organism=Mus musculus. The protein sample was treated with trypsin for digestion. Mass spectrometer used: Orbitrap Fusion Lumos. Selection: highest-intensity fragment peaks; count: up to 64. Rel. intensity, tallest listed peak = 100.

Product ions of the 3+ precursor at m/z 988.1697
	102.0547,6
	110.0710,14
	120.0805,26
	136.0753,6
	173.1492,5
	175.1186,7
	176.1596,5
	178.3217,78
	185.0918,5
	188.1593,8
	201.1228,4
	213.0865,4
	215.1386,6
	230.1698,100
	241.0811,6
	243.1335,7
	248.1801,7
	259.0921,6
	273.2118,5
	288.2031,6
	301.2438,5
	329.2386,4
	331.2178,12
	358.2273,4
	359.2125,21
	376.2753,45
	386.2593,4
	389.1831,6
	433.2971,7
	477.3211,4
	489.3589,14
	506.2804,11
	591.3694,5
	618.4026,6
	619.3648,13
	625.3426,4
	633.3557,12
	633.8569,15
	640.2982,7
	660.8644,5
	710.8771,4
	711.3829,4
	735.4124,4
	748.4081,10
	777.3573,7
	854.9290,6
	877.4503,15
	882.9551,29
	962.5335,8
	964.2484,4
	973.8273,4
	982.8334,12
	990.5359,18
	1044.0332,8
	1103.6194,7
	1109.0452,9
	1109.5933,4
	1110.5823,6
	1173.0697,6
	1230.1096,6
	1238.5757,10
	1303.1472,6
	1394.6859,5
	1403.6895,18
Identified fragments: y1 376.2753, y2 489.3589, y3 618.4026, y6 962.5335, y7 1109.5933, y8^2+ 633.3557, b1 359.2125, b2 506.2804, b3 619.3648, b4 748.4081, b5 877.4503, b6 990.5359, b7 1103.6194, a1 331.2178, a3 591.3694, imm E 102.0547, imm F 120.0805, intact tag 230.1698, y8^2+ isotope 633.8569
Peptide call: (tmt)-Q(deam)FLEELLTTQC(mmts)DRFSQEEIK(tmt)
Est. probability: 80%
Also possible: another sequence or form (prob. 20%)